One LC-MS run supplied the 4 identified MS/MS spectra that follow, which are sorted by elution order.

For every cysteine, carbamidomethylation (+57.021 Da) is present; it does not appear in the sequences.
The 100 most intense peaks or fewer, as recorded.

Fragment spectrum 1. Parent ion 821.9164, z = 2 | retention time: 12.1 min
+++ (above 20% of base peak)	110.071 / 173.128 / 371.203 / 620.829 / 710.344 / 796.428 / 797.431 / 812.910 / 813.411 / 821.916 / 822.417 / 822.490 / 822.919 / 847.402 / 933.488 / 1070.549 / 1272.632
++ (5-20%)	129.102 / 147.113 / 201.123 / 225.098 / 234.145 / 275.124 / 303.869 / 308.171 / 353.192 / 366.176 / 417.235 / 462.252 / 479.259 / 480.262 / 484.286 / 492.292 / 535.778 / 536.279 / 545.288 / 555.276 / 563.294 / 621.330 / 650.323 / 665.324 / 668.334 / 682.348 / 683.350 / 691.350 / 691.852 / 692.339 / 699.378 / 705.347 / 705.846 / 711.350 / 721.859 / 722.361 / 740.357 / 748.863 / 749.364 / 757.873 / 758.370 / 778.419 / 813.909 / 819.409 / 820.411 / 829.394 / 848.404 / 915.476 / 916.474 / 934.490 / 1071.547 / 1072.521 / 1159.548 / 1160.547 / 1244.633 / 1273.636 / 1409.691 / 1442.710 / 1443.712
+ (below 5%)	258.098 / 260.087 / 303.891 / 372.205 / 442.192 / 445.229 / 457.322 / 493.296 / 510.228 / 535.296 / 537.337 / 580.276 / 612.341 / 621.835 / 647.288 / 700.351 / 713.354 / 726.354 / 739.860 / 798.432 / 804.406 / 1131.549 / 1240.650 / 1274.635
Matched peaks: 822.417 (precursor++ isotope); 821.916 (precursor++); 796.428 (y(7)); 822.919 (precursor++ 2nd isotope); 110.071 (immonium H); 797.431 (y(7) isotope); 847.402 (b(8)); 933.488 (y(8)); 173.128 (a(2)); 371.203 (y(3)); 710.344 (b(7)); 812.910 (precursor-H2O++); 1272.632 (b(12)); 813.411 (precursor-H2O++ isotope); 1070.549 (y(9)); 620.829 (y(11)++); 934.490 (y(8) isotope); 819.409 (a(8)); 1273.636 (b(12) isotope); 234.145 (y(2)); 848.404 (b(8) isotope); 721.859 (y(13)++); 682.348 (y(6)-NH3); 722.361 (y(13)++ isotope); 621.330 (y(11)++ isotope); 563.294 (int(PSQLH)); 201.123 (b(2)); 778.419 (y(7)-H2O); 915.476 (y(8)-H2O); 705.347 (b(13)++); 813.909 (precursor-H2O++ 2nd isotope); 705.846 (b(13)++ isotope); 1159.548 (b(11)); 711.350 (b(7) isotope); 1442.710 (y(13)); 692.339 (b(7)-H2O); 699.378 (y(6)); 225.098 (int(HS)); 353.192 (y(3)-H2O); 829.394 (b(8)-H2O); 1071.547 (y(9) isotope); 275.124 (int(HH)); 748.863 (b(14)++); 1443.712 (y(13) isotope); 129.102 (y(1)-H2O); 535.778 (y(9)++); 1160.547 (b(11) isotope); 683.350 (y(6)-NH3 isotope); 820.411 (a(8) isotope); 916.474 (y(8)-H2O isotope); 484.286 (y(4)); 555.276 (b(6)-H2O); 1409.691 (b(13)); 536.279 (y(9)++ isotope); 147.113 (y(1)); 740.357 (b(14)-NH3++); 749.364 (b(14)++ isotope); 1244.633 (a(12)); 650.323 (int(PSQLHS)); 308.171 (int(GLH)); 798.432 (y(7) 2nd isotope); 442.192 (b(5)-H2O); 1274.635 (b(12) 2nd isotope); 739.860 (b(14)-H2O++); 621.835 (y(11)++ 2nd isotope); 612.341 (y(5)); 1240.650 (y(11)); 372.205 (y(3) isotope); 260.087 (int(SDG)); 445.229 (int(GLHH)); 580.276 (b(11)++); 1131.549 (a(11))
Candidate sequences:
  TVSDGLHHPSQLHSK (confidence 99%)
Precursor error: -2.5 ppm
Source protein: Kinesin-like protein KIF13A (KIF13A, Q9H1H9)
Precursor neutral mass: 1641.818 Da
Stretches of unproven order: T1-V2, S3-D4, G5-L6

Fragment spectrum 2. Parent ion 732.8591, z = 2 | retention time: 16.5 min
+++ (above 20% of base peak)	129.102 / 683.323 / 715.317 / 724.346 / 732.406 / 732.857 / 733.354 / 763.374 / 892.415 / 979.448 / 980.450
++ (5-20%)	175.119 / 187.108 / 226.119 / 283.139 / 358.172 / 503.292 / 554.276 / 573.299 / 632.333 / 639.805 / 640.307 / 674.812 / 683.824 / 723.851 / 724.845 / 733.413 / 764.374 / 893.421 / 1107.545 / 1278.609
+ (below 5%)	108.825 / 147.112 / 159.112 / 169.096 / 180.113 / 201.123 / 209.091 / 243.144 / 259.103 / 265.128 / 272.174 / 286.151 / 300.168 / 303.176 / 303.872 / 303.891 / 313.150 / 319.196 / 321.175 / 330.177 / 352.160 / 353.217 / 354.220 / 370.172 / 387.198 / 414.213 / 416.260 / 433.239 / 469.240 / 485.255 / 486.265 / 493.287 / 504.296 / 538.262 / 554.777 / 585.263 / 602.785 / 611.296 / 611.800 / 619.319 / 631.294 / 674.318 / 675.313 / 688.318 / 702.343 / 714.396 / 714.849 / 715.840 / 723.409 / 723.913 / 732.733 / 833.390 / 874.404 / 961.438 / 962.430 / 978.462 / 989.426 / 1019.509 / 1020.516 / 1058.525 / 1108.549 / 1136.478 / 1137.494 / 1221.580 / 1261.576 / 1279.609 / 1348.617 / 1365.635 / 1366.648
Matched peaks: 732.857 (precursor++); 979.448 (y(8)); 733.354 (precursor++ isotope); 683.323 (y(12)++); 892.415 (y(7)); 980.450 (y(8) isotope); 724.346 (precursor-NH3++); 763.374 (y(6)); 683.824 (y(12)++ isotope); 503.292 (y(4)); 1107.545 (y(9)); 226.119 (b(3)-H2O); 639.805 (y(11)++); 723.851 (precursor-H2O++); 175.119 (y(1)); 724.845 (precursor-NH3++ isotope); 632.333 (y(5)); 187.108 (b(2)); 554.276 (y(9)++); 674.812 (y(12)-NH3++); 893.421 (y(7) isotope); 1278.609 (y(11)); 358.172 (b(4)); 640.307 (y(11)++ isotope); 573.299 (b(6)); 764.374 (y(6) isotope); 961.438 (y(8)-H2O); 611.296 (y(10)++); 674.318 (y(12)-H2O++); 243.144 (int(NK)); 469.240 (b(5)-NH3); 486.265 (b(5)); 300.168 (int(GNK)); 159.112 (a(2)); 631.294 (y(11)-NH3++); 1108.549 (y(9) isotope); 303.176 (y(2)); 962.430 (b(9)); 554.777 (y(9)++ isotope); 259.103 (int(SGN)); 387.198 (int(SGNK)); 1365.635 (y(12)); 675.313 (y(12)-NH3++ isotope); 1279.609 (y(11) isotope); 286.151 (y(2)-NH3); 874.404 (y(7)-H2O); 169.096 (b(2)-H2O); 416.260 (y(3)); 504.296 (y(4) isotope); 1221.580 (y(10)); 611.800 (y(10)++ isotope); 1261.576 (y(11)-NH3); 702.343 (b(7)); 1366.648 (y(12) isotope); 330.177 (a(4)); 1348.617 (y(12)-NH3); 602.785 (y(10)-NH3++); 201.123 (int(SL))
Candidate sequences:
  VSGNKSEMESLQR (confidence 99%)
Precursor error: -0.1 ppm
Source protein: Rho GTPase-activating protein 35 (ARHGAP35, Q9NRY4)
Precursor neutral mass: 1463.704 Da
Stretches of unproven order: none

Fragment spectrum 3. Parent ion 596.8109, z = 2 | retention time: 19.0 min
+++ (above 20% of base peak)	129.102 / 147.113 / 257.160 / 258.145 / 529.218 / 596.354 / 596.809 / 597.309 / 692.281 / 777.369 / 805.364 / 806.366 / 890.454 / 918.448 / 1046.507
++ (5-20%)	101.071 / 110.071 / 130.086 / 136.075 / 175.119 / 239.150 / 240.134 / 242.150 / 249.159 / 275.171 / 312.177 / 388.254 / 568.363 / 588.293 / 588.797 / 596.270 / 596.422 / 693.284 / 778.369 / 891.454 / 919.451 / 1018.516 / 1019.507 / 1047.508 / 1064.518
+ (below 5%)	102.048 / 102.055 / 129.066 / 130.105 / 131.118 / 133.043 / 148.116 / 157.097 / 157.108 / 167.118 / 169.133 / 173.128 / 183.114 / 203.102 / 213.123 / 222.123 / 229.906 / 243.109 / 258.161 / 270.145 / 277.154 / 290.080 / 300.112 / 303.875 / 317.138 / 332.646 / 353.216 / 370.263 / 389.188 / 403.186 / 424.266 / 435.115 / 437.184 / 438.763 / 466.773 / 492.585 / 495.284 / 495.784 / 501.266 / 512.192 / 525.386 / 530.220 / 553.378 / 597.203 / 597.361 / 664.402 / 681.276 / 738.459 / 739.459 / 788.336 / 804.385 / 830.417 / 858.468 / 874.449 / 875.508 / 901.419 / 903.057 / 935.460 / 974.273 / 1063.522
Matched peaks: 805.364 (b(6)); 918.448 (b(7)); 692.281 (b(5)); 596.809 (precursor++); 890.454 (a(7)); 258.145 (y(2)-NH3); 597.309 (precursor++ isotope); 529.218 (b(4)); 129.102 (y(1)-H2O); 777.369 (a(6)); 806.366 (b(6) isotope); 147.113 (y(1)); 1046.507 (b(8)); 257.160 (y(2)-H2O); 275.171 (y(2)); 136.075 (immonium Y); 130.086 (y(1)-NH3); 919.451 (b(7) isotope); 891.454 (a(7) isotope); 101.071 (immonium Q); 249.159 (int(YI-CO)); 388.254 (y(3)); 1047.508 (b(8) isotope); 693.284 (b(5) isotope); 1018.516 (a(8)); 588.293 (precursor-NH3++); 242.150 (int(IQ)); 778.369 (a(6) isotope); 588.797 (precursor-NH3++ isotope); 133.043 (immonium C(cam)); 664.402 (y(5)); 277.154 (int(YI)); 530.220 (b(4) isotope); 788.336 (b(6)-NH3); 512.192 (b(4)-NH3); 258.161 (y(2)-H2O isotope); 403.186 (b(6)++); 317.138 (b(2)); 901.419 (b(7)-NH3); 130.105 (y(1)-H2O isotope); 300.112 (b(2)-NH3); 858.468 (y(7)-H2O); 148.116 (y(1) isotope)
Candidate sequences:
  RCPDYIIQK (confidence 99%)
Precursor error: +0.2 ppm
Source protein: Receptor-type tyrosine-protein phosphatase C (PTPRC, P08575)
Precursor neutral mass: 1191.607 Da
Stretches of unproven order: R1-C2, P3-D4

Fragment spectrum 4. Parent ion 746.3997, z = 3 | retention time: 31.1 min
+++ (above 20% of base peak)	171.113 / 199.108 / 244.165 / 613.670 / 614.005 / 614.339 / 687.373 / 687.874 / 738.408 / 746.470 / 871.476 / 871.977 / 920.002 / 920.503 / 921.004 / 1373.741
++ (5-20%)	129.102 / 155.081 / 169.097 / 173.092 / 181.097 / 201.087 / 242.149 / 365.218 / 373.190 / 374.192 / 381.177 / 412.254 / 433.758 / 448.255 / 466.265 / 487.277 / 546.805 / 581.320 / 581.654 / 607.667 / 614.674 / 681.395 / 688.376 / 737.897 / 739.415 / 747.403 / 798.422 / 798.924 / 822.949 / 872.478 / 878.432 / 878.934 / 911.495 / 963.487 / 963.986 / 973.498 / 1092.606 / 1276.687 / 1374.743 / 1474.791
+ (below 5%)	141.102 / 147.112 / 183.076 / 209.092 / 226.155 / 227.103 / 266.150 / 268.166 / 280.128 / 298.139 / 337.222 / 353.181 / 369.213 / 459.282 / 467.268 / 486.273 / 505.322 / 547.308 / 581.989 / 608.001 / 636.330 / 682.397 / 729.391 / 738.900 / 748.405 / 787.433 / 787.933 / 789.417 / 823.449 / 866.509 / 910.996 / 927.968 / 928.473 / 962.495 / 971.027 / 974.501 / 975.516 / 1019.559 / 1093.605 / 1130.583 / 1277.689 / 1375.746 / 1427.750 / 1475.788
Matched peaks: 920.002 (y(19)++); 920.503 (y(19)++ isotope); 687.373 (y(14)++); 871.476 (y(18)++); 871.977 (y(18)++ isotope); 738.408 (y(8)); 921.004 (y(19)++ 2nd isotope); 171.113 (int(AV)); 687.874 (y(14)++ isotope); 1373.741 (y(14)); 244.165 (y(2)); 199.108 (int(PT)); 466.265 (int(PPAVT)); 737.897 (y(15)++); 1374.743 (y(14) isotope); 412.254 (y(4)); 129.102 (y(1)-H2O); 581.320 (y(12)-H2O++); 365.218 (int(PPAV)); 872.478 (y(18)++ 2nd isotope); 181.097 (int(PT-H2O)); 681.395 (y(7)); 546.805 (y(11)++); 173.092 (a(2)); 688.376 (y(14)++ 2nd isotope); 201.087 (b(2)); 1092.606 (y(11)); 433.758 (y(9)++); 822.949 (y(17)++); 739.415 (y(8) isotope); 381.177 (b(4)-H2O); 1276.687 (y(13)); 1474.791 (y(15)); 155.081 (int(GP)); 169.097 (int(AP)); 911.495 (y(19)-H2O++ isotope); 823.449 (y(17)++ isotope); 1375.746 (y(14) 2nd isotope); 547.308 (y(11)++ isotope); 266.150 (int(PPA)); 910.996 (y(19)-H2O++); 467.268 (int(PPAVT) isotope); 729.391 (y(15)-NH3++); 866.509 (y(9)); 787.433 (y(16)++); 226.155 (y(2)-H2O); 1475.788 (y(15) isotope); 268.166 (int(PAV)); 183.076 (b(2)-H2O); 1093.605 (y(11) isotope); 298.139 (b(3)); 1277.689 (y(13) isotope); 787.933 (y(16)++ isotope); 369.213 (int(PAVT)); 209.092 (int(PE-H2O)); 227.103 (int(PE)); 280.128 (b(3)-H2O); 141.102 (int(AP-CO)); 147.112 (y(1)); 682.397 (y(7) isotope); 636.330 (int(PPSPEK))
Candidate sequences:
  EAPTPPAVTPPSPEKGPATPAPK (confidence 99%)
Precursor error: +1.5 ppm
Source protein: Nascent polypeptide-associated complex subunit alpha, muscle-specific form (NACA, E9PAV3)
Precursor neutral mass: 2236.177 Da
Stretches of unproven order: E1-A2, P11-S12, P13-E14, P17-T19, P20-A21

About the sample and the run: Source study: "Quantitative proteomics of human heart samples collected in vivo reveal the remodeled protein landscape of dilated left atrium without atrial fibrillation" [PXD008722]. Biological source: Homo sapiens. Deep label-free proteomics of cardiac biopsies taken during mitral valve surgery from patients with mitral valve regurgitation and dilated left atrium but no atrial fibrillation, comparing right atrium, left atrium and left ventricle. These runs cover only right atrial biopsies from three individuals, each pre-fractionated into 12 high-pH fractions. Experimental condition: material: right atrium biopsy; clinical group: mitral valve regurgitation; fraction: 4. For digestion, trypsin was used. How were the spectra acquired? On Q Exactive, using HCD.